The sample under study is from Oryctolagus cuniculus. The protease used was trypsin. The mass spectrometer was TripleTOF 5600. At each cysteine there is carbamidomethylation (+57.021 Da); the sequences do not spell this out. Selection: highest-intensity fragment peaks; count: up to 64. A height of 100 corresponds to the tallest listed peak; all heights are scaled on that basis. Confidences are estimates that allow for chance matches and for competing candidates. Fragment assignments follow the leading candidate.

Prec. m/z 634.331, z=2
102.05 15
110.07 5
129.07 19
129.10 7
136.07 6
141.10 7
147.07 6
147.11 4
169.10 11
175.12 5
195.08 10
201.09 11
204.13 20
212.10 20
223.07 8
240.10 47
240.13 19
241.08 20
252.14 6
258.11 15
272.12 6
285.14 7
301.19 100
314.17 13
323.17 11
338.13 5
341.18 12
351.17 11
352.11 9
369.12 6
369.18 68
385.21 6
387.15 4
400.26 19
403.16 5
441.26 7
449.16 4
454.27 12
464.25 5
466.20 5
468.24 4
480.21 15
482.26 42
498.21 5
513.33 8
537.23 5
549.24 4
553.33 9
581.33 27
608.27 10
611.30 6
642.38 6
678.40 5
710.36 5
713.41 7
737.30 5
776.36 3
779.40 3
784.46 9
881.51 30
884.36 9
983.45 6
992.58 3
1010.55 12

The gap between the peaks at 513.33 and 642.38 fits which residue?
The residue matching the gap of 129.05 is glutamate (E), residue mass 129.04.

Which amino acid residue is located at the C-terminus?
Lysine [K].

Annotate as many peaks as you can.
y1+ 147.11 | y2+ 204.13 | y3+ 301.19 | y4+ 400.26 | y5+ 513.33 | y6+ 642.38 | y7+ 713.41 | y8+ 784.46 | y9+ 881.51 | y9++ 441.26 | y10+ 1010.55 | b2+ 258.11 | b3+ 387.15 | y1-H2O+ 129.10 | b2-H2O+ 240.10 | b2-NH3+ 241.08 | b4-H2O+ 466.20 | b5-H2O+ 537.23 | b6-H2O+ 608.27 | b7-H2O+ 737.30 | a1+ 102.05 | int(PA-CO) 141.10 | int(PA) 169.10 | int(AE) 201.09 | int(PAA) 240.13 | int(AAE) 272.12 | int(AEI) 314.17 | int(EPAA) 369.18 | int(AAEI) 385.21 | int(PAAEIV) 581.33

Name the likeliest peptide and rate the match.
EQEPAAEIVPGK
Est. probability: 99%
Runners-up: n/a

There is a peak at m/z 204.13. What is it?
What appears at m/z 204.13 is y2+, namely the last 2 residues (GK), charge 1+.

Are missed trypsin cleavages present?
The peptide contains none.

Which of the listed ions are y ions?
y1, y2, y3, y4, y5, y6, y7, y8, y9 and y10.